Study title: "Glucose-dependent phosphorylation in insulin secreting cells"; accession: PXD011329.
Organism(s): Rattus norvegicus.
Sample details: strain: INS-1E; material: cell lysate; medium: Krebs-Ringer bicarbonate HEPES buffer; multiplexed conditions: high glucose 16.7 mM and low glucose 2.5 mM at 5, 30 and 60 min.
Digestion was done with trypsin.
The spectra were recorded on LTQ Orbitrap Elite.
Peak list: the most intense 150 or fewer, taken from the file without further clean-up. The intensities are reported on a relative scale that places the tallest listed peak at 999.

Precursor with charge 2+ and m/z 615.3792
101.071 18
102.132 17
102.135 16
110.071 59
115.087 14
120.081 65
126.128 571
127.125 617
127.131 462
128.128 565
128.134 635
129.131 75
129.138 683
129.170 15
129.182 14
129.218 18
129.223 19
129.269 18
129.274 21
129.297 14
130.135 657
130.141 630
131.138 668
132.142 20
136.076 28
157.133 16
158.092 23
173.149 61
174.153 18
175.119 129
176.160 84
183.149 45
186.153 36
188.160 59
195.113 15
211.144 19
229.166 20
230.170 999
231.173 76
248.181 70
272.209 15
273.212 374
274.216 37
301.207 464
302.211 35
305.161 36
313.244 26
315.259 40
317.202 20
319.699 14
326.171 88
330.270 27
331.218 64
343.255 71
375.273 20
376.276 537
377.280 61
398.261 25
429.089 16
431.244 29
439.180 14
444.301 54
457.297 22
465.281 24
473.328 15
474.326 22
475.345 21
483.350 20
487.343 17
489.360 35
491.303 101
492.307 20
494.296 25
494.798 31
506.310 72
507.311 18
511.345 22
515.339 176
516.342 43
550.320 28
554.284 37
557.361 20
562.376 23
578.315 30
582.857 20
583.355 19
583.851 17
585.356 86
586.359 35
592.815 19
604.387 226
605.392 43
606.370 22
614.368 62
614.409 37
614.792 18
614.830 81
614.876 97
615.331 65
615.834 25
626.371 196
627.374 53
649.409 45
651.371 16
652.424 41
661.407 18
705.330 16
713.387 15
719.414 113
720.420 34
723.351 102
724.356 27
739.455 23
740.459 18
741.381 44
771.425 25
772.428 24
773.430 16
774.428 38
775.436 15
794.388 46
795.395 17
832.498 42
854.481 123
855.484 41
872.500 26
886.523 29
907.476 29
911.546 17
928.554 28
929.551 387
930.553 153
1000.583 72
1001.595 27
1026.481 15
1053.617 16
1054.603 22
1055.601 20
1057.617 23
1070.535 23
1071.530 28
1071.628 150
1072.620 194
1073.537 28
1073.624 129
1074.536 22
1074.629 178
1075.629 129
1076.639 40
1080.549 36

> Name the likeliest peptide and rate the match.
(tmt)-APLDLDK(tmt)
Chance of being right: 0.99

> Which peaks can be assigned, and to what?
reporter ion = 126.128; reporter ion = 127.125; reporter ion = 127.131; reporter ion = 128.128; reporter ion = 128.134; reporter ion = 129.131; reporter ion = 129.138; reporter ion = 130.135; reporter ion = 130.141; reporter ion = 131.138; reporter ion M+1 = 132.142; intact tag = 230.170; intact tag M+1 = 231.173; a1 = 273.212; a1 M+1 = 274.216; b1 = 301.207; b1 M+1 = 302.211; int. PLD = 326.171; y1 = 376.276; y1 M+1 = 377.280; b2 = 398.261; y6^2 = 465.281; a3 = 483.350; y2 = 491.303; y2 M+1 = 492.307; b3 = 511.345; int. PLDLD = 554.284; y3 = 604.387; y3 M+1 = 605.392; precursor-H2O^2 = 606.370; b4 = 626.371; b4 M+1 = 627.374; y4 = 719.414; y4 M+1 = 720.420; b5 = 739.455; b5 M+1 = 740.459; y5 = 832.498; b6 = 854.481; b6 M+1 = 855.484; y6-H2O = 911.546; y6 = 929.551; y6 M+1 = 930.553

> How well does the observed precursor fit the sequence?
The calculated m/z equals 615.3789; accordingly, the error equals +0.5 ppm.

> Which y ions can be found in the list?
y1, y2, y3, y4, y5 and y6.

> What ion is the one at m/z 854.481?
What appears at m/z 854.481 is b6, namely the first 6 residues (APLDLD), charge 1+.